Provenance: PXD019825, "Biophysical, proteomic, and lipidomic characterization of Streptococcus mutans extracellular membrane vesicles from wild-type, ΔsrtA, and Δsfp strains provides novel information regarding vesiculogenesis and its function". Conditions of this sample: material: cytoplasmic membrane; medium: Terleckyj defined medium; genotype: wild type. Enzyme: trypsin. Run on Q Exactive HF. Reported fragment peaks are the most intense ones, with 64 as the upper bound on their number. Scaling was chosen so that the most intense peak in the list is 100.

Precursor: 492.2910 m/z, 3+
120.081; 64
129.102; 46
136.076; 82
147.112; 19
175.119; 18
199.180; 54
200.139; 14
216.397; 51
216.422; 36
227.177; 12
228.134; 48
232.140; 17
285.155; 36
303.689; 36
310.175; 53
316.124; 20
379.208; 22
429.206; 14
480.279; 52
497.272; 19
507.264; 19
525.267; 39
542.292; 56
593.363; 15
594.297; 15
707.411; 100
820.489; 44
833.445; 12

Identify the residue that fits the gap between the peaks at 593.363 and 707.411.
They sit 114.048 apart, and that matches asparagine (N) (residue mass 114.043).

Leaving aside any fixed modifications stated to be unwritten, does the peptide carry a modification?
None to report.

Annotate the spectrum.
147.112 = y1 +K; 310.175 = y2 +Y; 480.279 = y4 +GL; 593.363 = y5 +L; 707.411 = y6 +N; 820.489 = y7 +I; 227.177 = b2 +LL; 542.292 = b5 +SNN; 129.102 = y1-H2O; 525.267 = b5-NH3; 199.180 = a2; 200.139 = internal NL-CO; 228.134 = internal NL; 285.155 = internal NLG; 316.124 = internal SNN; 429.206 = internal LSNN; 136.076 = imm(Y)

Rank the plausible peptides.
LLSNNLINLGLYK - confident